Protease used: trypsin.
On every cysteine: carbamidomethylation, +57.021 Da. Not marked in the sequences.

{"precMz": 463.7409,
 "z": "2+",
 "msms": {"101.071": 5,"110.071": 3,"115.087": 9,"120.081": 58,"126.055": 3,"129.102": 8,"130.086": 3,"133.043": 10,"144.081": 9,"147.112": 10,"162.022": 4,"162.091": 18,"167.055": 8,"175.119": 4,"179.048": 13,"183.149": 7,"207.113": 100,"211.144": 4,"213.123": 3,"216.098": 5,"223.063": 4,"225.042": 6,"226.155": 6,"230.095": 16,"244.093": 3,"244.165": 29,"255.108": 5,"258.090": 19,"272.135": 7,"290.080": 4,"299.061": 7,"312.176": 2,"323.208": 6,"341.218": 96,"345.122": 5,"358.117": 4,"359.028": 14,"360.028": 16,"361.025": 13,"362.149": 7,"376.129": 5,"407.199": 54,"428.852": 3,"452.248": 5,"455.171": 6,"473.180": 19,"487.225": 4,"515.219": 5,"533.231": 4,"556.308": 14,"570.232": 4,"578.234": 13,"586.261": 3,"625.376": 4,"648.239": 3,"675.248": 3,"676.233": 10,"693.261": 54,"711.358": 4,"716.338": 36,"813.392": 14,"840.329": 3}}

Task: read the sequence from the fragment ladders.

The neutral mass calculated from the precursor m/z 463.7409 and charge 2+ is 925.467 Da.

The y series is read from the C-terminus and starts from water plus a proton (19.018):
y1 147.112: +128.094 = K
y2 244.165: +97.053 = P
y3 341.218: +97.053 = P
y5 556.308: +215.090 = a mass that would fit N + T, or Q + S
y6 716.338: +160.030 = C(+57.02)
y7 813.392: +97.054 = P
Interval from the last y ion to the full peptide (MH+): 113.08 = L/I

Series: b; read from: N-terminus; start: a proton (1.007):
b2 211.144: +210.137 = a mass that would fit L/I + P
b? 586.261: +375.117 = a stretch that the mass alone does not identify
MH+ minus water minus the last b ion: 322.20 = a stretch that the mass alone does not identify

Reading, N- to C-terminus: LPC[gap 215.090]PPK (unresolved stretches are given as masses). Mass does not tell L from I, so L stands for either.

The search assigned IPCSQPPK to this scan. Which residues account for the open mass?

215.090 Da is SQ, whose residues add up to 215.091.
Its calculated mass is 925.469 Da, and the precursor gives 925.467.

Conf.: very high, 99%
Assigned peaks:
341.218: y3
407.199: y7^2+
716.338: y6
244.165: y2
473.180: internal PCSQ
556.308: y5
813.392: y7
133.043: immonium C(cam)
147.112: y1
129.102: y1-H2O
183.149: a2
323.208: y3-H2O
226.155: y2-H2O
452.248: y4-NH3
376.129: internal CSQ
101.071: immonium Q
345.122: internal PCS
358.117: internal CSQ-H2O
211.144: b2
570.232: internal PCSQP
130.086: y1-NH3
586.261: b5